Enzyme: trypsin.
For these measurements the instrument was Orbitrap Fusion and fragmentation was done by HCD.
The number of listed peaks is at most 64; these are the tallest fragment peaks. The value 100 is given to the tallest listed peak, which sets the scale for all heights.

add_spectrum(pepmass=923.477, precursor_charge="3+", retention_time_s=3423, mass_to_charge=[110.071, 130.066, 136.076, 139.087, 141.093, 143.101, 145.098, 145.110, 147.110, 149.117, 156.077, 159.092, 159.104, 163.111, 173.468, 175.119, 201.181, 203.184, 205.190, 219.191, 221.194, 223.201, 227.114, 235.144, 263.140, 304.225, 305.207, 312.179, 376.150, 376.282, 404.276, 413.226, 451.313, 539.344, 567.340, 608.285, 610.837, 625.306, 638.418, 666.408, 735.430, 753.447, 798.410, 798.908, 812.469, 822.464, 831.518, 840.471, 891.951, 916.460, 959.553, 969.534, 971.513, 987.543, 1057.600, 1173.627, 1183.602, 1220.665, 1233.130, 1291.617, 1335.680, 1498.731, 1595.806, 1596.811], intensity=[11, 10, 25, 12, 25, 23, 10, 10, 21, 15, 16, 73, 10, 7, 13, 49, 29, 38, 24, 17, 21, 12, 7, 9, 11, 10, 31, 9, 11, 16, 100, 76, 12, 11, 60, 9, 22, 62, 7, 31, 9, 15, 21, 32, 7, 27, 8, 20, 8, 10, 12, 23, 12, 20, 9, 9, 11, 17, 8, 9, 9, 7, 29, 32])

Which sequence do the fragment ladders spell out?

The uncharged mass of the precursor at m/z 923.477 (3+) is 2767.409 Da.

y series, read from the C-terminus, starting from water plus a proton (19.018):
y1 175.119: +156.101 = R
y2 312.179: +137.060 = H
y3 413.226: +101.047 = T
y5 625.306: +212.080 = maybe D + P; order not shown
y6 1057.600: +432.294 = K(+304.21)
y7 1220.665: +163.065 = Y
y8 1335.680: +115.015 = D
y9 1498.731: +163.051 = Y
Going from the last y ion to the whole peptide (MH+): 1269.69 = an unread stretch

b ladder from the N-terminus, baseline proton = 1.007:
b1 404.276: +403.269 = V with the terminal +304.21
b2 567.340: +163.064 = Y
b3 666.408: +99.068 = V
b4 753.447: +87.039 = S
b5 840.471: +87.024 = S
b6 987.543: +147.072 = F
b7 1173.627: +186.084 = W

b 1173.627 plus y 1498.731 differs from the neutral mass plus two protons by 97.07 = P

That gives [iTRAQ8plex]-VYVSSFWPYDYK[iTRAQ8plex](212.080 Da)THR; these steps do not settle the rest.

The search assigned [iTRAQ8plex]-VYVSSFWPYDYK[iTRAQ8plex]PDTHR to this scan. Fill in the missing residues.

PD accounts for the 212.080 gap (calc. 212.080).
The peptide's calculated mass is 2767.422 Da.

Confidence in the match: 99%
Ions assigned: immonium H 110.071, immonium Y 136.076, immonium W 159.092, y1 175.119, int YV-CO 235.144, int YV 263.140, y2 312.179, int PYD 376.150, a1 376.282, b1 404.276, y3 413.226, a2 539.344, b2 567.340, y5-NH3 608.285, y7++ 610.837, y5 625.306, a3 638.418, b3 666.408, b4-H2O 735.430, b4 753.447, y10++ 798.410, y10++ iso1 798.908, b5-H2O 822.464, b5 840.471, a6 959.553, b6-H2O 969.534, int PYDYK[iTRAQ8plex] 971.513, b6 987.543, y6 1057.600, b7 1173.627, y7 1220.665, y8 1335.680, y9 1498.731, y10 1595.806, y10 iso1 1596.811